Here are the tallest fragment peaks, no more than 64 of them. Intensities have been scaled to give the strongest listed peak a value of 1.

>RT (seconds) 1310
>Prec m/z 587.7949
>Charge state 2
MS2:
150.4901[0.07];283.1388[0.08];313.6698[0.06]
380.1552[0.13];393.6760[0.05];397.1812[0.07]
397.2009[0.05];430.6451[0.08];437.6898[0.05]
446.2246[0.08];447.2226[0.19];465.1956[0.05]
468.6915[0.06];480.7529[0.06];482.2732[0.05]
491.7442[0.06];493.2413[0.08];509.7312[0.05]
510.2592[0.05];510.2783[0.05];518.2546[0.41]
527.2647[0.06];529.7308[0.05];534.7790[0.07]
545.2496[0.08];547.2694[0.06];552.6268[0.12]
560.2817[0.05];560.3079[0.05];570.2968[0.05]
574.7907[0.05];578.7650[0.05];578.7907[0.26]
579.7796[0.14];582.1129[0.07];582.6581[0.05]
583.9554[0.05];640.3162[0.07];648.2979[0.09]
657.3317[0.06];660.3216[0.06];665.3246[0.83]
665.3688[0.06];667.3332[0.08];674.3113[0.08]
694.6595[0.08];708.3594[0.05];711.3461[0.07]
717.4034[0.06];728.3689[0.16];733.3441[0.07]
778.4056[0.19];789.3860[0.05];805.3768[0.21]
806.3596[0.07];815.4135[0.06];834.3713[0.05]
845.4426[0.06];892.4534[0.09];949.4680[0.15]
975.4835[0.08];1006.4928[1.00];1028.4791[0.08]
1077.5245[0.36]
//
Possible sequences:
- PAGGNLFAGNEK (confidence 99%)
Calculated mass: 1173.5778 Da | Precursor mass error: -2.2 ppm | Matched intensity: 60% | From protein: Keratin, type I cytoskeletal 20 (KRT20, A6QQQ9) | Protein positions: 60-71 | Protein's organism: Bos taurus | Order not fixed by the main ion series: G9-E11
Fragment annotation:
- b4, 283.1388
- b5-NH3, 380.1552
- b5, 397.1812
- y4, 447.2226
- a6, 482.2732
- b6-NH3, 493.2413
- b6, 510.2592
- y5, 518.2546
- p-H2O²⁺, 578.7907
- y6-NH3, 648.2979
- b7, 657.3317
- y6, 665.3246
- b8-NH3, 711.3461
- b8, 728.3689
- y7, 778.4056
- y8, 892.4534
- y9, 949.4680
- y10, 1006.4928
- b11, 1028.4791
- y11, 1077.5245

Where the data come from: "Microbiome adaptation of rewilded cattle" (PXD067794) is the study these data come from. The sample was sourced from Bos taurus. Sample details: material: feces; setting: rewilded free-ranging herd, forest and coastal foraging; extract: microbial cell protein, in-gel tryptic digest. Digest: trypsin. Data were collected on timsTOF Pro.